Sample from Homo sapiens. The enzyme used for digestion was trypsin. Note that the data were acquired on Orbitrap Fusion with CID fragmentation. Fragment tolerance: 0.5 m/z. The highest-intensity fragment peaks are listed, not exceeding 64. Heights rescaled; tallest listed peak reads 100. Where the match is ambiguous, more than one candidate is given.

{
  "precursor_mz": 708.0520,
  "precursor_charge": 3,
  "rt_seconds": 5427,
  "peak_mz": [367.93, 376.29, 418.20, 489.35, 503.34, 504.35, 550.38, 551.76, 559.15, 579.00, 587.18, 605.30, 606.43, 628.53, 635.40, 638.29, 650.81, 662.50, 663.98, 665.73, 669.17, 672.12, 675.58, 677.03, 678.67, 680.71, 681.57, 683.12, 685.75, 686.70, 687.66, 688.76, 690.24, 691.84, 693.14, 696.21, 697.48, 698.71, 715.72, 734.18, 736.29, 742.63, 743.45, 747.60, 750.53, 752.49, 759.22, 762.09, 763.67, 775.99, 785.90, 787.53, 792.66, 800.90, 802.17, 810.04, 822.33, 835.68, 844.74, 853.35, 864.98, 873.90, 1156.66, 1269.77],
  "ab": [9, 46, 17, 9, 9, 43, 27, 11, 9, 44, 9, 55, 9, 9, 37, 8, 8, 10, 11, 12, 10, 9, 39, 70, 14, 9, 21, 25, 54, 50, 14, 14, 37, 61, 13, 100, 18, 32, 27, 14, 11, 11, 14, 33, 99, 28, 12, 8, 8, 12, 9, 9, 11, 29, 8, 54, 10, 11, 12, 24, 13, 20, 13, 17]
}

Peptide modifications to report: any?
Yes, the peptide carries a TMT 6/10/11-plex tag on the N-terminus, acetylation on K2, carbamidomethylation on C4 and a TMT 6/10/11-plex tag on K13.

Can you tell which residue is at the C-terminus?
K = lysine.

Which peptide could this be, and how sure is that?
(tmt)-YK(ac)VC(cam)NYGLTFTQK(tmt)
Certainty: 99%
Not ruled out: -

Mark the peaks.
mz,ion
750.53,b10-H2O++
677.03,b9-H2O++
605.30,y3
810.04,b11++
685.75,b9++
376.29,y1
579.00,b7++
504.35,y2
635.40,b8++
800.90,b11-H2O++
752.49,y4
550.38,b6++
873.90,b12++
1269.77,b8
1156.66,b7
662.50,b3
606.43,y3 isotope
650.81,y9++

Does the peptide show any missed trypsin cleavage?
No missed cleavages.

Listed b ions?
b3, b6, b7, b8, b9, b11 and b12.

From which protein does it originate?
Non-selective voltage-gated ion channel VDAC3 (VDAC3, Q9Y277), residues 62 to 74.